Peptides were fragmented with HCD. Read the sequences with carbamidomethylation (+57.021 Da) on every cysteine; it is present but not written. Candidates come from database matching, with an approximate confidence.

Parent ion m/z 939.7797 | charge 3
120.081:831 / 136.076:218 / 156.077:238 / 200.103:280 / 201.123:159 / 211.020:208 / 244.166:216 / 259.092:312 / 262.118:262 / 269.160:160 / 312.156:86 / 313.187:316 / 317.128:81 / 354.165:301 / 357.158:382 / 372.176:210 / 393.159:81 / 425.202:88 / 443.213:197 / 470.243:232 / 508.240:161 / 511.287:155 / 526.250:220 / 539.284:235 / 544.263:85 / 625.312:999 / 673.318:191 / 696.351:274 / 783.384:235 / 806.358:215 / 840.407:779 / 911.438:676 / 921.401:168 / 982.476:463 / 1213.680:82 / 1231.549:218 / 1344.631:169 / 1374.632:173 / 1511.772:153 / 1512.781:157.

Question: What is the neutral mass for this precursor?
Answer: 2816.317 Da, the result of (m/z minus 1.00728) times 3.

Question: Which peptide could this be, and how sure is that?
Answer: EELATFDPVDNIVFNMAAGSAPMQLH
Assignment confidence: 99%

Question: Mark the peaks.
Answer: y1 156.08; y2 269.16; y5 625.31; y6 696.35; y7 783.38; y8 840.41; y9 911.44; y10 982.48; y13 1374.63; b2 259.09; b3 372.18; b4 443.21; b5 544.26; b7 806.36; b11 1231.55; b12 1344.63; b3-18 354.17; b4-18 425.20; b5-18 526.25; b6-18 673.32; internal-AAG 200.10; internal-FN 262.12; internal-DPV 312.16; internal-NMA 317.13; internal-PMQ 357.16; internal-FNM 393.16; internal-PMQL 470.24; internal-PVDNI 539.28; imm. F 120.08